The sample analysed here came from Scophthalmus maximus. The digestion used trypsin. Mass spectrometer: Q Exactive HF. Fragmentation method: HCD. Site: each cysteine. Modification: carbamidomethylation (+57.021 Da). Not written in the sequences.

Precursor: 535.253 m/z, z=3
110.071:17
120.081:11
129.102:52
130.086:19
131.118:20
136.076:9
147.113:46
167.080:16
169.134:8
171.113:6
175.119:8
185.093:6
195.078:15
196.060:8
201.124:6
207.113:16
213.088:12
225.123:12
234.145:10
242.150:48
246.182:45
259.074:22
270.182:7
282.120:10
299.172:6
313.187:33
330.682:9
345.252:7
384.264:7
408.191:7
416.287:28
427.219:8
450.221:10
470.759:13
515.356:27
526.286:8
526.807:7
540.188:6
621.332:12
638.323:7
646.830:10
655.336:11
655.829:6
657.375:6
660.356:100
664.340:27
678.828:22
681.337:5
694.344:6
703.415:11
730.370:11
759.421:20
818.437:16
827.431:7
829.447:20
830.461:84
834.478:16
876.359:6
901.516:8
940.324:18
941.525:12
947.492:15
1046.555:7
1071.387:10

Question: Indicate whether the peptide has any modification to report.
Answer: Yes, the following: oxidation on M2.

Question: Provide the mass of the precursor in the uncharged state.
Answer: 1602.737 Da [(m/z − 1.00728) × 3].

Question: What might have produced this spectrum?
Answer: EM[Oxidation]SGHVEDGMVAVVK
Posterior probability: 0.99

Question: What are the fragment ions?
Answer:
110.071	Imm-H
129.102	y1-H2O
130.086	y1-NH3
147.113	y1
213.088	b2-CH4SO
246.182	y2
259.074	b2-H2O
270.182	internal VAV
282.120	internal SGH
345.252	y3
416.287	y4
515.356	y5
540.188	b5-H2O
655.336	y13-H2O²⁺
655.829	y13-NH3²⁺
664.340	y13²⁺
703.415	y7
818.437	y8
947.492	y9
1046.555	y10
1071.387	b10-H2O

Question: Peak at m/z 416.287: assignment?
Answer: You are looking at y4 at m/z 416.287, which corresponds to the last 4 residues (AVVK), charge 1+.

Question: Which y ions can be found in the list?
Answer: y1, y2, y3, y4, y5, y7, y8, y9, y10 and y13.

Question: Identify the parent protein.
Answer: Annexin (SMAX5B_017378, A0A2U9CPP2), residues 413 to 427 (not unique: other genes encoding it, 3).

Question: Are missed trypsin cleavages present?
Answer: No missed sites.